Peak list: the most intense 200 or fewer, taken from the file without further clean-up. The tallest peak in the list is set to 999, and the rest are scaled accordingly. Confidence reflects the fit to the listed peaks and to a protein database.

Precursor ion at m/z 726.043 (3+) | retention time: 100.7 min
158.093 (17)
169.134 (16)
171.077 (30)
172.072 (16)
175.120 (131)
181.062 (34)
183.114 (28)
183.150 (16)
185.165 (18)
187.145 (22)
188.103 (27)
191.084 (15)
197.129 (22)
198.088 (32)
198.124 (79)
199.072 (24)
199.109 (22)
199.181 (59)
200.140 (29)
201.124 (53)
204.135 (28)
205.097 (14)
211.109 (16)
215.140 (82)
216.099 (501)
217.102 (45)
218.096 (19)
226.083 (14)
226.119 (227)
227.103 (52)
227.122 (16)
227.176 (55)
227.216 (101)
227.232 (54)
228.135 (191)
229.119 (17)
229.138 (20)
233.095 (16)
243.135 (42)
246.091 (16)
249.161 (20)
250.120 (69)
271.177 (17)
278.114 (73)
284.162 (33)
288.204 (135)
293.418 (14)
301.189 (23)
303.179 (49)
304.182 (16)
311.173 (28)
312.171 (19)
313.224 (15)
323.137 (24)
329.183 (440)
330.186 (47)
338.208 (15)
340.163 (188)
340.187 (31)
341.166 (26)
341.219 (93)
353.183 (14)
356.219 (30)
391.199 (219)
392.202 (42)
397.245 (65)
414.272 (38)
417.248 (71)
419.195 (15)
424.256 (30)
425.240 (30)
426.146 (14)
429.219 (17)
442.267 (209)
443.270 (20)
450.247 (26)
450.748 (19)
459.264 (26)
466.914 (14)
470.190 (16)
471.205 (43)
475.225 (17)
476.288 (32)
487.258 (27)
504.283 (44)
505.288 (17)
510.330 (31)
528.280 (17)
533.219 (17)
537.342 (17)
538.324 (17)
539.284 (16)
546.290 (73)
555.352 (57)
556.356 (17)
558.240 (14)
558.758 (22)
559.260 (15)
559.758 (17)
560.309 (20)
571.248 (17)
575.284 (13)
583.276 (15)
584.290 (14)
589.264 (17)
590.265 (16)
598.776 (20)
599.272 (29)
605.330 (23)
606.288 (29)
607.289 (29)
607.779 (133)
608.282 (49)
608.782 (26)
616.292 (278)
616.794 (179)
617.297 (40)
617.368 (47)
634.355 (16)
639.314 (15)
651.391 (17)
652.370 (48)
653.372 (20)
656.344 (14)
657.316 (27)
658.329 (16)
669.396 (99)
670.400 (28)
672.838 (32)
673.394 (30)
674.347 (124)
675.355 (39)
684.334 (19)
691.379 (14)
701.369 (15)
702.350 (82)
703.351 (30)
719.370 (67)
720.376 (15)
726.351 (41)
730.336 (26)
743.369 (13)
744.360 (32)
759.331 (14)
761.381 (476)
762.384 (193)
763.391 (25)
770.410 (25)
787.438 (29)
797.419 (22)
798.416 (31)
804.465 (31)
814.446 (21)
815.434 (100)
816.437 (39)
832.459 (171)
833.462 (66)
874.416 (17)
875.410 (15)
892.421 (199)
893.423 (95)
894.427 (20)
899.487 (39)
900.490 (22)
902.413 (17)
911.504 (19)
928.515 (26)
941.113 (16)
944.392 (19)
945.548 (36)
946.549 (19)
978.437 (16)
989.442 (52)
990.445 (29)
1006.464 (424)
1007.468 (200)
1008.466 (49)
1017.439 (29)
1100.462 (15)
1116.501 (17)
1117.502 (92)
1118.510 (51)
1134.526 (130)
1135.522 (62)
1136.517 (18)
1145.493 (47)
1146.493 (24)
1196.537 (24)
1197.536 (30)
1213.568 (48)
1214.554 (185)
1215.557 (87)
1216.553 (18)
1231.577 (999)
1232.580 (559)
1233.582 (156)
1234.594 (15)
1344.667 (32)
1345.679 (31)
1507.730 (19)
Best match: TNLIINYLPQNMSQEELR - high, 99%
Theoretical neutral mass: 2175.0994 Da
Share of listed intensity explained: 80%
Bond coverage: 16 of 17
Taxon: Danio rerio
Peak assignments: 1231.577 [y10+] | 1232.580 [y10+ iso1] | 216.099 [b2+] | 761.381 [y6+] | 329.183 [b3+] | 1006.464 [y8+] | 616.292 [y10++] | 226.119 [int. PQ] | 391.199 [int. INY] | 442.267 [b4+] | 1007.468 [y8+ iso1] | 892.421 [y7+] | 762.384 [y6+ iso1] | 228.135 [int. NL] | 340.163 [int. PQN] | 1214.554 [y10-NH3+] | 616.794 [y10++ iso1] | 832.459 [b7+] | 1233.582 [y10+ iso2] | 288.204 [y2+] | 607.779 [y10-NH3++] | 175.120 [y1+] | 1134.526 [y9+] | 674.347 [y5+] | 815.434 [b7-NH3+] | 669.396 [b6+] | 893.423 [y7+ iso1] | 341.219 [int. NLI] | 1117.502 [y9-NH3+] | 1215.557 [y10-NH3+ iso1] | 215.140 [int. EL-CO] | 198.124 [int. PQ-CO] | 546.290 [y4+] | 278.114 [int. NY] | 417.248 [y3+] | 250.120 [int. NY-CO] | 833.462 [b7+ iso1] | 1135.522 [y9+ iso1] | 199.181 [int. LI-CO] | 555.352 [b5+] | 227.176 [int. LI] | 989.442 [y8-NH3+] | 1118.510 [y9-NH3+ iso1] | 608.282 [y10-NH3++ iso1] | 1008.466 [y8+ iso2] | 1213.568 [y10-H2O+] | 652.370 [b6-NH3+] | 330.186 [b3+ iso1] | 217.102 [b2+ iso1] | 504.283 [int. IINY] | 471.205 [int. PQNM] | 243.135 [int. EL] | 392.202 [int. INY iso1] | 617.297 [y10++ iso2] | 675.355 [y5+ iso1] | 816.437 [b7-NH3+ iso1] | 414.272 [a4+] | 945.548 [b8+] | 744.360 [y6-NH3+] | 198.088 [b2-H2O+] | 672.838 [y11++] | 1344.667 [y11+] | 1345.679 [y11+ iso1] | 804.465 [a7+] | 425.240 [b4-NH3+] | 424.256 [b4-H2O+] | 990.445 [y8-NH3+ iso1] | 200.140 [int. NL-CO] | 311.173 [b3-H2O+] | 670.400 [b6+ iso1] | 188.103 [a2+] | 657.316 [y5-NH3+] | 608.782 [y10-NH3++ iso2] | 928.515 [b8-NH3+] | 341.166 [int. PQN iso1] | 763.391 [y6+ iso2] | 199.072 [b2-NH3+] | 301.189 [a3+] | 558.758 [y9-H2O++] | 814.446 [b7-H2O+] | 653.372 [b6-NH3+ iso1] | 894.427 [y7+ iso2] | 229.138 [int. NL iso1] | 443.270 [b4+ iso1] | 1507.730 [y12+] | 218.096 [int. NM-CO] | 946.549 [b8+ iso1] | 1216.553 [y10-NH3+ iso2] | 1136.517 [y9+ iso2] | 537.342 [b5-H2O+] | 559.758 [y9-H2O++ iso2] | 271.177 [y2-NH3+] | 538.324 [b5-NH3+] | 505.288 [int. IINY iso1] | 651.391 [b6-H2O+] | 158.093 [y1-NH3+] | 556.356 [b5+ iso1] | 528.280 [y4-H2O+] | 874.416 [y7-H2O+] | 246.091 [int. NM] | 227.122 [int. PQ iso1] | 1234.594 [y10+ iso3] | 559.260 [y9-H2O++ iso1] | 558.240 [int. PQNMS] | 656.344 [y5-H2O+] | 743.369 [y6-H2O+]

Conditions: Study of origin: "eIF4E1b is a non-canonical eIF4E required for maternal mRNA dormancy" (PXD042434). The origin of the sample is Danio rerio. The protease used was trypsin. Which fragmentation method? HCD.